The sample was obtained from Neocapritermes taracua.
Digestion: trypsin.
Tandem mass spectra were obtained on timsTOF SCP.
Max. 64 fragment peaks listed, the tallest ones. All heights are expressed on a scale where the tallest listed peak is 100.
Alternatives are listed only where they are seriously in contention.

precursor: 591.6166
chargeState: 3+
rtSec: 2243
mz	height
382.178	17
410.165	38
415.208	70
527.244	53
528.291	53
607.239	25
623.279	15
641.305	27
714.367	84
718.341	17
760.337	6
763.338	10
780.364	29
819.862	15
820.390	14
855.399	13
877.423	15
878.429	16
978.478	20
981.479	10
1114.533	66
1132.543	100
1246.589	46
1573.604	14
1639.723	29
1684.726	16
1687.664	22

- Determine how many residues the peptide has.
  A total of 15 residues.

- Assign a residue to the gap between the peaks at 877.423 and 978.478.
  Gap: 101.055 | Match: threonine (T) | Residue mass: 101.048

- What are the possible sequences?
  VNANQNPGTYWIHMK (confidence 99%)

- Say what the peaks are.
  1132.543 y9; 714.367 y5; 415.208 y3; 1114.533 y9-H2O; 528.291 y4; 527.244 b5; 1246.589 y10; 780.364 y13++; 978.478 y7; 878.429 y6 isotope; 623.279 b6-H2O; 877.423 y6

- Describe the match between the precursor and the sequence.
  Against the calculated m/z of 591.6228, the error is -10.4 ppm.

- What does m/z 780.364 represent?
  The peak at m/z 780.364 comes from y13++, that is, the last 13 residues (ANQNPGTYWIHMK), charge 2+.

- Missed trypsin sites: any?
  No missed sites.